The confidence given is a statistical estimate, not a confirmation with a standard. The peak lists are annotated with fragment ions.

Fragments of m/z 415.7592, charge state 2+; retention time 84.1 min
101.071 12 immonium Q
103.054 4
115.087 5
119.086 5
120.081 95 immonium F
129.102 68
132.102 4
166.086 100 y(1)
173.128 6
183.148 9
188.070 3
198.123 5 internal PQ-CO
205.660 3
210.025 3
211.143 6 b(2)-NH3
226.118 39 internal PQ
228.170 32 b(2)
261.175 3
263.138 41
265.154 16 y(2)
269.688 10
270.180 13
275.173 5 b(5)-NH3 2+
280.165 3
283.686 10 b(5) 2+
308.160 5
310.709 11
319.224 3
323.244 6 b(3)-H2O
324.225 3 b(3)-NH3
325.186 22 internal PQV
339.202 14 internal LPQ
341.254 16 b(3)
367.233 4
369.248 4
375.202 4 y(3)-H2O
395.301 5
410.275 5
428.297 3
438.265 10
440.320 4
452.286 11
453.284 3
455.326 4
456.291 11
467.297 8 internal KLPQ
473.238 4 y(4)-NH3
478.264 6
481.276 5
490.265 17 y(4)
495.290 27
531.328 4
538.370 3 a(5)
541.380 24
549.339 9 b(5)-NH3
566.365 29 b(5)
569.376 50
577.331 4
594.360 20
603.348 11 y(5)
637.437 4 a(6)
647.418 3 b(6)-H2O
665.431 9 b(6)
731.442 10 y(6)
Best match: VKLPQVF - high
Monoisotopic mass: 829.5062 Da; Intensity explained: 55%; Backbone bonds with an ion: 5 of 6; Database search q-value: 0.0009; From protein: Mannose-P-dolichol utilization defect 1 protein (MPDU1, O75352); Protein's organism: Homo sapiens; Observed mass: 829.504 Da

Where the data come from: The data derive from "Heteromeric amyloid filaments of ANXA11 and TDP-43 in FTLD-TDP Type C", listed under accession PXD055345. The sample derives from Homo sapiens. Conditions of this sample: material: prefrontal cortex, sarkosyl-insoluble filament extract; clinical group: FTLD-TDP type C; extract: sarkosyl-insoluble, chymotrypsin digest; fraction: 1. Proteins were subjected to digestion with chymotrypsin. For these measurements the instrument was Q Exactive Plus and fragmentation was done by HCD.